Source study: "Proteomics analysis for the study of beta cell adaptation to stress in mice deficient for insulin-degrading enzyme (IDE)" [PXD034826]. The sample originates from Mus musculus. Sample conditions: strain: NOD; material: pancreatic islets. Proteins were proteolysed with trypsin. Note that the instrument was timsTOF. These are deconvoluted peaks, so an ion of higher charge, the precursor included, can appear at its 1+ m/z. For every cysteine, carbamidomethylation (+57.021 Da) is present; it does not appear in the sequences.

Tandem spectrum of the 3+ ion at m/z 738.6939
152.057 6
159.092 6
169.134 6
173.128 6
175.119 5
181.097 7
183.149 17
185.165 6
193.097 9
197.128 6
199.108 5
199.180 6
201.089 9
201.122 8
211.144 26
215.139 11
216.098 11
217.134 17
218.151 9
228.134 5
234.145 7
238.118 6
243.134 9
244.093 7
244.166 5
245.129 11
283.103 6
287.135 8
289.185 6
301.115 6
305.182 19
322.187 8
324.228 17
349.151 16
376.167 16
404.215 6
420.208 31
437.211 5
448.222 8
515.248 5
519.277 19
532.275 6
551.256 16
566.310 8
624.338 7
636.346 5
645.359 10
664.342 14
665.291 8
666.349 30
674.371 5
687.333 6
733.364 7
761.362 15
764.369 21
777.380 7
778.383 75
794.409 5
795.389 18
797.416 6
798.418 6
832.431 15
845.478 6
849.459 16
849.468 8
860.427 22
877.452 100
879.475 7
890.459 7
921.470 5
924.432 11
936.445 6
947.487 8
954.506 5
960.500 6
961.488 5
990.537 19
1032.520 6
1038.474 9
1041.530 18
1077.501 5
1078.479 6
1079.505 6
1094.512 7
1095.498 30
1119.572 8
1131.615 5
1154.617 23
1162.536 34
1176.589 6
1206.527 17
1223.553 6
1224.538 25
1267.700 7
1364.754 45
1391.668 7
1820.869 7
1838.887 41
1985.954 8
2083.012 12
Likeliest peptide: LGEHNINVLEGNEQ(deam)FVDSAK, probability 95%
Precursor mass error: -0.1 ppm; Backbone bonds with an ion: 15 of 19; Protein match: Anionic trypsin-2 (Prss2, P07146); Protein positions: 73-92; Species: Mus musculus; Neutral mass: 2213.060 Da
Peaks accounted for: y2-NH3 201.12, internal LE-CO 215.14, internal NE-CO 216.10, y2 218.15, internal NI 228.13, internal LE 243.13, internal NE 244.09, internal EGN-H2O 283.10, internal EGN 301.12, y3 305.18, y4 420.21, b4 437.21, y5 519.28, b5 551.26, a6 636.35, b6 664.34, y6 666.35, b7-NH3 761.36, y7-H2O 777.38, b7 778.38, y7 795.39, a8 849.46, b8-NH3 860.43, b8 877.45, y8 924.43, b9 990.54, y9 1038.47, y10-NH3 1078.48, y10 1095.50, b10 1119.57, b11 1176.59, y11-H2O 1206.53, y11 1224.54